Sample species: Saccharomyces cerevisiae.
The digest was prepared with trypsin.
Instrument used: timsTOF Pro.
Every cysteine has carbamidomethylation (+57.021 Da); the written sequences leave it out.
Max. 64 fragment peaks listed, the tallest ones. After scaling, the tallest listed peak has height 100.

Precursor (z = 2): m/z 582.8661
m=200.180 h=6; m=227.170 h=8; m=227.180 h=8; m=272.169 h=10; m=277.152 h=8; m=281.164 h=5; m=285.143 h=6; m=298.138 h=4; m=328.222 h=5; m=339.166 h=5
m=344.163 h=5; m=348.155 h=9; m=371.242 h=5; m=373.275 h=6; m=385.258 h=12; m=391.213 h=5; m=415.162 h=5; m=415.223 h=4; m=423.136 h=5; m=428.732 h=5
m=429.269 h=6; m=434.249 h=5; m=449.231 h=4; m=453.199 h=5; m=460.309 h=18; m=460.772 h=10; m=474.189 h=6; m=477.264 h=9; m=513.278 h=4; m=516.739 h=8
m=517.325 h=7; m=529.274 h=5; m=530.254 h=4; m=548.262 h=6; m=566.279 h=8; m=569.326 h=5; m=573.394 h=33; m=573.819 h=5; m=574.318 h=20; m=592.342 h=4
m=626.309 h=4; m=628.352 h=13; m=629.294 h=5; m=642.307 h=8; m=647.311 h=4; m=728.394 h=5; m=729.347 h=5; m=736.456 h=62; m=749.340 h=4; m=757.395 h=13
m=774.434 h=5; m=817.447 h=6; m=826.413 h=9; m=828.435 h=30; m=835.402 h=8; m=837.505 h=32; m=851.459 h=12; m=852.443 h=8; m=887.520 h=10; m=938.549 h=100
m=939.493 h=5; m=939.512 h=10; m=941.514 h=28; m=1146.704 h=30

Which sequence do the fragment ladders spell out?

With m/z 582.8661 and charge 2+, the precursor has a neutral mass of 1163.718 Da.

With water plus a proton (19.018) as the starting point, the y ladder from the C-terminus reads:
y? 373.275: +354.257 = residues not identified by this step
y? 460.309: +87.034 = S
y? 573.394: +113.085 = L/I
y? 736.456: +163.062 = Y
y? 837.505: +101.049 = T
y? 938.549: +101.044 = T
From: last y ion; to: whole peptide (MH+); difference: 226.18 = possibly L/I + L/I

Beginning at a proton (1.007), read the b ions from the N-terminus:
b2 227.170: +226.163 = possibly L/I + L/I
b3 328.222: +101.052 = T
b4 429.269: +101.047 = T

Sequence with mass gaps: [gap 226.163]TTYLS[gap 354.257]. Any L could be I.

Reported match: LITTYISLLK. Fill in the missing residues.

LI accounts for the 226.163 gap (calc. 226.168).
LLK accounts for the 354.257 gap (calc. 354.263).
Calculated mass 1163.717 Da; observed 1163.718 Da.

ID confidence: 99%
Matched peaks: y3 (373.275), y4 (460.309), y5 (573.394), y6 (736.456), y7 (837.505), y8 (938.549), b2 (227.170), b3 (328.222), b4 (429.269), y8-18^2 (460.772), b5-18 (574.318), b7-18 (774.434), b8-18 (887.520), internal YI (277.152)